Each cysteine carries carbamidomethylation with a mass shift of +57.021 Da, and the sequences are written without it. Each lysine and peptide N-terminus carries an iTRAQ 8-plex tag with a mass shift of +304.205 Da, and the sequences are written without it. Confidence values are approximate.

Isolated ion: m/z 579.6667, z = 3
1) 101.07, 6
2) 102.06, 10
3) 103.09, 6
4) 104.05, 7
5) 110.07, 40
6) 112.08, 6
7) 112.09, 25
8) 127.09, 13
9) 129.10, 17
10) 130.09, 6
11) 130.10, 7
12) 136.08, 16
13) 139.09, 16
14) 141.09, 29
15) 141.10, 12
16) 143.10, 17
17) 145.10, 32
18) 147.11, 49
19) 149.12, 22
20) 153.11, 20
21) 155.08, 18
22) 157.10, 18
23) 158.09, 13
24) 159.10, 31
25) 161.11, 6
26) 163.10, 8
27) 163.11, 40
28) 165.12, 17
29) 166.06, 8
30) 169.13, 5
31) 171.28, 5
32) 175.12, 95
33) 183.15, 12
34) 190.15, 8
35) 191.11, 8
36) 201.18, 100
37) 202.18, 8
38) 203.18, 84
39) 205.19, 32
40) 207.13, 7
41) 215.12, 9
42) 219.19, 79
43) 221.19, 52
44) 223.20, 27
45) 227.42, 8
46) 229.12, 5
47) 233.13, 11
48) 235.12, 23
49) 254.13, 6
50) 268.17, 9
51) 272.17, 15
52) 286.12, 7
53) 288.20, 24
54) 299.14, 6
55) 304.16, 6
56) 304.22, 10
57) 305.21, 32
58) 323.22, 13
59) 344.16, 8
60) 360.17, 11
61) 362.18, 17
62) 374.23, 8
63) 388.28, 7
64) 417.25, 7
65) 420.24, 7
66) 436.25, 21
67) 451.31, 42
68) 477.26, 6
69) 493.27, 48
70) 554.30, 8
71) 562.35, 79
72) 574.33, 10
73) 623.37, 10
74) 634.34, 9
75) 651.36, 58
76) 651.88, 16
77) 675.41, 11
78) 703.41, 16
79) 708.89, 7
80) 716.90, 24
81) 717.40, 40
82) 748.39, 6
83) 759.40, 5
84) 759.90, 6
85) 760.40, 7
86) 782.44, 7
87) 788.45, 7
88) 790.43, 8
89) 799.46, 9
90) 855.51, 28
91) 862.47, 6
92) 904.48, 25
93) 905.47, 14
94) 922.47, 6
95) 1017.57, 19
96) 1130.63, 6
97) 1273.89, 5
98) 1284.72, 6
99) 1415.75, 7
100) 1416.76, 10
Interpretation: MGPLINRPHLER - firm
Modifications: only the fixed ones
Mass error: -2.3 ppm
Bonds covered: 9 of 11
Protein match: 4-trimethylaminobutyraldehyde dehydrogenase (ALDH9A1, A0A8C2QRR7)
Protein positions: 353-364
Measured neutral mass: 1735.978 Da
Residues whose order the peaks leave open: I5-R7
Identified fragments: y1 at 175.12; y2 at 304.16; y3 at 417.25; y4 at 554.30; y5 at 651.36; y9++ at 574.33; b1 at 436.25; b2 at 493.27; b4 at 703.41; y1-NH3 at 158.09; y5-NH3 at 634.34; y6-NH3 at 790.43; y7-NH3 at 904.48; y8-NH3 at 1017.57; y9-NH3 at 1130.63; y11-NH3 at 1284.72; b9-H2O++ at 651.88; a4 at 675.41; GPL internal at 268.17; immonium E at 102.06; immonium M at 104.05; immonium H at 110.07; immonium R-NH3 at 112.09

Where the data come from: The origin of the sample is Capra hircus. The sample: strain: Anhui white goat; material: ovary; itraq mix: prepubertal and pubertal ovaries. Digestion enzyme: trypsin. What were the spectra measured on? Q Exactive HF.